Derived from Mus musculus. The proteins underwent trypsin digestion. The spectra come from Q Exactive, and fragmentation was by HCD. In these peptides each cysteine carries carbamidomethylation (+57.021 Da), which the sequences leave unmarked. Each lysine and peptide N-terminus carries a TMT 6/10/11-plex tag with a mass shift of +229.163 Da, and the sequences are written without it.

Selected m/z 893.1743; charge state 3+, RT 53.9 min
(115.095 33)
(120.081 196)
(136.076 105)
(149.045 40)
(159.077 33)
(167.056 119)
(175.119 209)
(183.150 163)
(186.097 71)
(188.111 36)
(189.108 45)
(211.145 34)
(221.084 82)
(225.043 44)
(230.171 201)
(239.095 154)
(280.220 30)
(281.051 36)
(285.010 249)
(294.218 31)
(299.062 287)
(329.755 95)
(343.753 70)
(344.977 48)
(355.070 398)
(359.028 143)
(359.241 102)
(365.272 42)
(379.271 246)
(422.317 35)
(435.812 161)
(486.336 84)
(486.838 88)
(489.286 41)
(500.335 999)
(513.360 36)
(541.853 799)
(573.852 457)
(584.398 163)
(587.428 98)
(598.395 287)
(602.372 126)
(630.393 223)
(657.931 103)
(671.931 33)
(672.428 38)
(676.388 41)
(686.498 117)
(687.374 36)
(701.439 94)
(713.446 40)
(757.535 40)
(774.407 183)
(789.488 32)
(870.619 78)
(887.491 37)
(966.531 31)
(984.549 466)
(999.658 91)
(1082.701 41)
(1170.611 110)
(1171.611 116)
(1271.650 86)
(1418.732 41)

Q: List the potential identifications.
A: KVALEM[+15.9949]LFTGEPISAQEALR - very high, 99%

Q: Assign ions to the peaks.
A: b5++ at 500.335; y9 at 984.549; b6++ at 573.852; b3++ at 379.271; b7++ at 630.393; y1 at 175.119; tag ion at 230.171; Imm-F at 120.081; y7 at 774.407; internal PI-CO at 183.150; b4++ at 435.812; b2 at 686.498; y11 iso1 at 1171.611; y11 at 1170.611; y3 at 359.241; b1 at 587.428; b5 at 999.658; y12 at 1271.650; b4 at 870.619; b2++ at 343.753; y13 at 1418.732; b6-CH4SO at 1082.701; b3 at 757.535; y8 at 887.491; y6 at 687.374; internal PI at 211.145; internal TG at 159.077; b1++ at 294.218; y9-H2O at 966.531

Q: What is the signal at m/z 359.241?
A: Peak m/z 359.241 -> y3: the last 3 residues (ALR), charge 1+.